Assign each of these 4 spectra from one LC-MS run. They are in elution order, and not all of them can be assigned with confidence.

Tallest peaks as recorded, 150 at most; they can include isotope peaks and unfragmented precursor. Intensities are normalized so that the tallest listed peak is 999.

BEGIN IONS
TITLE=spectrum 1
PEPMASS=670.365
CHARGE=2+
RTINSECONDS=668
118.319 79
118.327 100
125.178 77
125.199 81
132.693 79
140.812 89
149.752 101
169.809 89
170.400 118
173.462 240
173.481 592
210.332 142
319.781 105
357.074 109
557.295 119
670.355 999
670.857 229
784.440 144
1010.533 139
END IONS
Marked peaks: 557.295 (y5); 1010.533 (y9)
Ranked matches: {"NSKPIKDPSEPK": "55%"}

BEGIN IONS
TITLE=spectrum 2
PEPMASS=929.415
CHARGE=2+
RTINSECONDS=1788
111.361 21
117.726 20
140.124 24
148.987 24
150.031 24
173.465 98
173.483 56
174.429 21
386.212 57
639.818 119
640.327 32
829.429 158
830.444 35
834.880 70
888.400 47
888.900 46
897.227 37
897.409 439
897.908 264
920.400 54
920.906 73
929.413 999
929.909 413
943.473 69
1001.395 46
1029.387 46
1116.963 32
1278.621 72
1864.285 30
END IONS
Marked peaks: 386.212 (y3); 829.429 (y7); 943.473 (y8); 1278.621 (y11); 639.818 (y11^2+); 834.880 (y15^2+); 1029.387 (b9); 1001.395 (a9); 897.409 (prec-CH4SO^2+); 920.400 (prec-H2O^2+); 920.906 (prec-NH3^2+); 897.908 (prec-CH4SO^2+ 13C)
Ranked matches: {"[+42.0106]-M[+15.9949]SSSEPTHNPFQAPNR": "90%"}
Share of listed intensity explained: 43%

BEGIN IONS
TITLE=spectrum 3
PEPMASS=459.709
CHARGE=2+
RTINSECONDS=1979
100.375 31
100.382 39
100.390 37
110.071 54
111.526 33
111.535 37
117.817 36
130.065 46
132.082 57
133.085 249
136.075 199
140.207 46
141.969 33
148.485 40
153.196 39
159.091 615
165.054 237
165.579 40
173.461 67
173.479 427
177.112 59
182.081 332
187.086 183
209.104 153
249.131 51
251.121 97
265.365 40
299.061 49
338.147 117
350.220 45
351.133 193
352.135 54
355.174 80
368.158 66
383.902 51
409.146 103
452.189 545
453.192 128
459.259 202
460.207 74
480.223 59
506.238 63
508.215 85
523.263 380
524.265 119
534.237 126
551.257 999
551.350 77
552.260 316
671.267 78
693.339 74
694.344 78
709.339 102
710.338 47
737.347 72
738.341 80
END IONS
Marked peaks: none made
Ranked matches: unassigned

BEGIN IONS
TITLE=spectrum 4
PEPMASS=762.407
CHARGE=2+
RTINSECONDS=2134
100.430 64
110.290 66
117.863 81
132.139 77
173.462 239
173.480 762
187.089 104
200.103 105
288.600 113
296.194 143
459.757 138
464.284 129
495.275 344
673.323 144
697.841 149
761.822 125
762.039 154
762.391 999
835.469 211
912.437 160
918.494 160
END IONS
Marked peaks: none made
Ranked matches: unassigned

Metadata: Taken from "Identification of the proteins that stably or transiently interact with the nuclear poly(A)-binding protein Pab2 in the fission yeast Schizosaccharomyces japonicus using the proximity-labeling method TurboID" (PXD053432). Source organism: Schizosaccharomyces japonicus. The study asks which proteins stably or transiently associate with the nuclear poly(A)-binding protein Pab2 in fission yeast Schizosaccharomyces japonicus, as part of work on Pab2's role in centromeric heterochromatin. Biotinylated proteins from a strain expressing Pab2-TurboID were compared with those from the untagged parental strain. Conditions of this sample: material: vegetative cells; genotype: Pab2-TurboID fusion; treatment: bait: Pab2-TurboID proximity labeling; extract: streptavidin enrichment of biotinylated proteins. Proteolysis: trypsin. Instrument: Orbitrap Fusion; fragmentation: HCD.